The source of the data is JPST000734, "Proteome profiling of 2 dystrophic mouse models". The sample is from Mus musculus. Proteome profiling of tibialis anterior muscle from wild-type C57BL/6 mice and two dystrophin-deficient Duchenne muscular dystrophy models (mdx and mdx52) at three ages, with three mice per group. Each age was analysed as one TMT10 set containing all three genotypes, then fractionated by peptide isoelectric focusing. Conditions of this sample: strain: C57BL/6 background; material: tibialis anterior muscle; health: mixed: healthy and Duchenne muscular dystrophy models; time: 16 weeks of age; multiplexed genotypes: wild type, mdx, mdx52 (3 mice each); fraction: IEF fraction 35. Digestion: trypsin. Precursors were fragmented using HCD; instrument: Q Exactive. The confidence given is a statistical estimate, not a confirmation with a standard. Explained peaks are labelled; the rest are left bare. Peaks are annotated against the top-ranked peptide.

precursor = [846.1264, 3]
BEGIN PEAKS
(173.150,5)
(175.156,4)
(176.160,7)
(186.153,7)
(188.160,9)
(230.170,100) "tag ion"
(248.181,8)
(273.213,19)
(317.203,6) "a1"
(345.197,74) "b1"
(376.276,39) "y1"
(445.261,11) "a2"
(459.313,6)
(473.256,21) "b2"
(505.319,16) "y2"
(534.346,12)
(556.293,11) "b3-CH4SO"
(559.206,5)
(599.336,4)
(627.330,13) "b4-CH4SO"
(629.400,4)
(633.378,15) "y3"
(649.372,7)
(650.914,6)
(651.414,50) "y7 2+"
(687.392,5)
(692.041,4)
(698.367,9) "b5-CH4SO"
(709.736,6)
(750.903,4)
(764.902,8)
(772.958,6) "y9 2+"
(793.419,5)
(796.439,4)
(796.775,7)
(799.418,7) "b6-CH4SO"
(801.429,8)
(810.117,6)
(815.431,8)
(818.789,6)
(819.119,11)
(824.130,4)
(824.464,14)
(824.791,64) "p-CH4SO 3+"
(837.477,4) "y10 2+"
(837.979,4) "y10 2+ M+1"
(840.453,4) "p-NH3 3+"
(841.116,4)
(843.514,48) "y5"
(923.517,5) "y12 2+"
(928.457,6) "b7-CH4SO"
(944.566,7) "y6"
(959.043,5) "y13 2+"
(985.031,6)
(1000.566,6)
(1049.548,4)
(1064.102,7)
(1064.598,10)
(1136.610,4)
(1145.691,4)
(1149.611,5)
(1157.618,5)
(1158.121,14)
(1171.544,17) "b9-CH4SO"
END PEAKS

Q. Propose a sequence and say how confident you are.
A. (+229.16)-DQM(+15.99)AATEQDK(+229.16)TPLQQ(+0.98)K(+229.16)
Confidence: 0.99

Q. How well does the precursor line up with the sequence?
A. The error is +4.5 ppm, given a calculated m/z of 846.1226.

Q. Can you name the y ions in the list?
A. y1, y2, y3, y5, y6, y7, y9, y10, y12 and y13.

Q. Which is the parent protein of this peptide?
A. Sarcoplasmic/endoplasmic reticulum calcium ATPase 1 (Atp2a1, Q8R429), residues 237 to 252.

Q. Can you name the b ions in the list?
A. b1 and b2.